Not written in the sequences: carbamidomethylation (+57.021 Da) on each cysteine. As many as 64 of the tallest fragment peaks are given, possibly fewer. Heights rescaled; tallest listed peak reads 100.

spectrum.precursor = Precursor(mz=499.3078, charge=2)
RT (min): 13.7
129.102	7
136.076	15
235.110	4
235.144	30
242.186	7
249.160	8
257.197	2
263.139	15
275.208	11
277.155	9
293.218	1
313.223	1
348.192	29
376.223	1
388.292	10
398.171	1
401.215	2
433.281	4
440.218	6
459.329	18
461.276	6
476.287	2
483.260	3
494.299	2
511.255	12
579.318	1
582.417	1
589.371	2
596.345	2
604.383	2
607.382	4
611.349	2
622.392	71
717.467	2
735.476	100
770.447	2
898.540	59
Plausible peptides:
* VYIYALKK 99%
Formula: C50H80N10O11; Share of listed intensity explained: 93%; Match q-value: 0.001; Species: Homo sapiens; Neutral mass: 996.601 Da; Order taken from the database: none
Labelled peaks:
129.102 → y1-H2O
136.076 → immonium Y
235.110 → int(YA)
235.144 → a2
242.186 → int(LK)
249.160 → int(YI-CO)
257.197 → y2-H2O
263.139 → b2
275.208 → y2
277.155 → int(YI)
313.223 → int(ALK)
348.192 → int(IYA)
376.223 → b3
388.292 → y3
440.218 → int(YIY)
459.329 → y4
461.276 → int(IYAL)
476.287 → int(YALK)
511.255 → int(YIYA)
622.392 → y5
735.476 → y6
898.540 → y7

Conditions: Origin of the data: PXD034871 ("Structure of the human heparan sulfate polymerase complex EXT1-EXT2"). This sample is of Homo sapiens origin. Recorded for this sample: strain: FreeStyle 293-F; material: purified recombinant protein complex (EXT1-EXT2); genotype: co-expression of N-terminally truncated EXT1 and EXT2 (His-tagged, secreted); extract: in-gel trypsin digest. The proteins had been digested by trypsin. Analysis was carried out on Q Exactive.